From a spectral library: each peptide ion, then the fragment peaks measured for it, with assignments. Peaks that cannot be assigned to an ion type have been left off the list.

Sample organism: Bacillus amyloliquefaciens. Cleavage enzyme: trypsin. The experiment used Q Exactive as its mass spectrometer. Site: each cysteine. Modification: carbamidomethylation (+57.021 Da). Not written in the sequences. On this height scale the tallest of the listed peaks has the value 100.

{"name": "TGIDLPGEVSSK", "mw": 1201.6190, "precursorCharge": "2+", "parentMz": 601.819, "moz": [129.102, 131.081, 147.112, 159.076, 229.119, 284.125, 286.138, 321.176, 369.177, 383.190, 387.188, 420.243, 500.271, 703.363, 816.447, 931.464], "intensity": [20, 5, 8, 10, 9, 16, 9, 19, 8, 10, 24, 5, 5, 100, 19, 27], "ion": ["y1-18", "a2", "y1", "b2", "internal ID", "internal PGE", "internal GID", "y3", "b4-18", "internal DLPG", "b4", "y4", "b5", "y7", "y8", "y9"]}
Match confidence: 99%

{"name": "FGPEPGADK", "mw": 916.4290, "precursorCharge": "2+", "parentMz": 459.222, "moz": [120.081, 127.087, 129.103, 130.087, 147.113, 155.082, 177.102, 199.108, 205.097, 226.119, 227.103, 262.142, 284.125, 341.146, 357.177, 390.199, 469.241, 487.252, 598.283, 616.294, 713.344, 770.368], "intensity": [100, 10, 17, 4, 8, 15, 14, 25, 9, 9, 20, 7, 4, 24, 18, 7, 8, 100, 12, 8, 11, 23], "ion": ["Imm-F", "internal GP-28", "y1-18", "y1-17", "y1", "internal GP", "a2", "internal PE-28", "b2", "internal PGA", "internal PE", "y2", "internal GPE", "internal PGAD", "y7^2", "y4", "y5-18", "y5", "y6-18", "y6", "y7", "y8"]}
Match confidence: 99%

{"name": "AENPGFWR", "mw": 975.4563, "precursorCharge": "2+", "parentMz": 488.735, "moz": [120.081, 173.092, 175.119, 201.087, 565.289, 662.338, 776.385], "intensity": [20, 22, 16, 45, 24, 100, 20], "ion": ["Imm-F", "a2", "y1", "b2", "y4", "y5", "y6"]}
Match confidence: 99%

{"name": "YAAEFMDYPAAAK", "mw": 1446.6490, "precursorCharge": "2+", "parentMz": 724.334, "moz": [120.081, 136.076, 143.081, 207.113, 235.108, 306.145, 311.169, 457.276, 620.329, 735.366, 866.400, 1142.502], "intensity": [44, 100, 11, 48, 76, 12, 13, 45, 11, 16, 16, 17], "ion": ["Imm-F", "Imm-Y", "internal AA", "a2", "b2", "b3", "internal PAAA", "y5", "y6", "y7", "y8", "y10"]}
Match confidence: 99%

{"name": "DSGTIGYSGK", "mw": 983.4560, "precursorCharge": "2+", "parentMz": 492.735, "moz": [129.102, 130.086, 131.081, 136.076, 147.113, 159.076, 175.071, 185.056, 186.123, 203.066, 204.135, 242.077, 291.166, 343.124, 361.134, 382.701, 454.229, 511.251, 624.336, 725.385, 764.391, 782.403], "intensity": [42, 20, 9, 22, 30, 9, 71, 33, 12, 24, 31, 26, 57, 24, 10, 11, 20, 100, 48, 14, 12, 33], "ion": ["y1-18", "y1-17", "internal GT-28", "Imm-Y", "y1", "internal GT", "a2", "b2-18", "y2-18", "b2", "y2", "b3-18", "y3", "b4-18", "b4", "y8-18^2", "y4", "y5", "y6", "y7", "y8-18", "y8"]}
Match confidence: 99%

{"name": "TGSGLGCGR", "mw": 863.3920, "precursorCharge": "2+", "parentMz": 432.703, "moz": [131.082, 145.061, 158.093, 159.076, 175.119, 184.071, 202.083, 228.134, 232.140, 246.109, 285.120, 344.664, 373.173, 392.170, 449.192, 562.276, 619.298, 706.329, 745.339, 763.351], "intensity": [20, 5, 4, 42, 16, 8, 4, 4, 7, 6, 8, 5, 11, 8, 100, 21, 46, 46, 5, 27], "ion": ["a2", "internal GS", "y1-17", "b2", "y1", "internal GSG-18", "internal GSG", "internal GLG", "y2", "b3", "b4-18", "y7-18^2", "y8-18^2", "y3", "y4", "y5", "y6", "y7", "y8-18", "y8"]}
Match confidence: 99%